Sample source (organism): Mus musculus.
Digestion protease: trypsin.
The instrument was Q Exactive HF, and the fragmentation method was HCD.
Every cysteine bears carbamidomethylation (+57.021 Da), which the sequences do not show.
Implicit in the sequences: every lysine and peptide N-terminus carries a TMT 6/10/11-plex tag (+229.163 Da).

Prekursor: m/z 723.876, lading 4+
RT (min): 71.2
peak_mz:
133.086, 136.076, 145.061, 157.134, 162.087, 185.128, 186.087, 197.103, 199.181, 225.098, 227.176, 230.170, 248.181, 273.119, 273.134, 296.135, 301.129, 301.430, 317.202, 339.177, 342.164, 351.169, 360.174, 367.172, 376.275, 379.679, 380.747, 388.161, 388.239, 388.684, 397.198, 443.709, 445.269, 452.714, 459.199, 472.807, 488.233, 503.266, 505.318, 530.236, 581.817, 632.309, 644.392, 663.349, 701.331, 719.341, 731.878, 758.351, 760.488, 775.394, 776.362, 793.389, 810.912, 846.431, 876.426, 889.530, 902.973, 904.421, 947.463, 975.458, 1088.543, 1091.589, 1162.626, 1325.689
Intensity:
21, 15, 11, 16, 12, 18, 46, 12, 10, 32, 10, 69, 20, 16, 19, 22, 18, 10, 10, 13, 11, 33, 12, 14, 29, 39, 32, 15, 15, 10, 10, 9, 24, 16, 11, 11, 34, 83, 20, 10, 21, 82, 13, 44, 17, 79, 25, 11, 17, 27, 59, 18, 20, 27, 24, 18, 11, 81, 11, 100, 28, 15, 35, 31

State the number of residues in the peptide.
It contains 23 residues.

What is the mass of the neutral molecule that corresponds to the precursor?
2891.475 Da, obtained as 4 × (m/z − 1.00728).

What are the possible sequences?
SADESGQALLAASHYASDEVREK
Reliability: 99%

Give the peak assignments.
Y immonium (136.076); SG internal (145.061); AL-28 internal (157.134); AL internal (185.128); GQ internal (186.087); SH-28 internal (197.103); LL-28 internal (199.181); SH internal (225.098); LL internal (227.176); cleaved tag (230.170); SGQ internal (273.119); HY-28 internal (273.134); ASH internal (296.135); HY internal (301.129); b1 (317.202); AASH internal (367.172); y1 (376.275); y4^2+ (380.747); SHY internal (388.161); b2 (388.239); y5^2+ (445.269); ASHY internal (459.199); b3 (503.266); y2 (505.318); y8^2+ (581.817); b4 (632.309); y3-17 (644.392); y9^2+ (663.349); b5-18 (701.331); b5 (719.341); y10^2+ (731.878); b6-18 (758.351); y4 (760.488); y11^2+ (775.394); b6 (776.362); y12^2+ (810.912); y13^2+ (846.431); a7 (876.426); y5 (889.530); y14^2+ (902.973); b7 (904.421); a8 (947.463); b8 (975.458); b9 (1088.543); y7 (1091.589); y8 (1162.626); y9 (1325.689)

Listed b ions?
b1, b2, b3, b4, b5, b6, b7, b8 and b9.

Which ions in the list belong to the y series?
y1, y2, y4, y5, y7, y8, y9, y10, y11, y12, y13 and y14.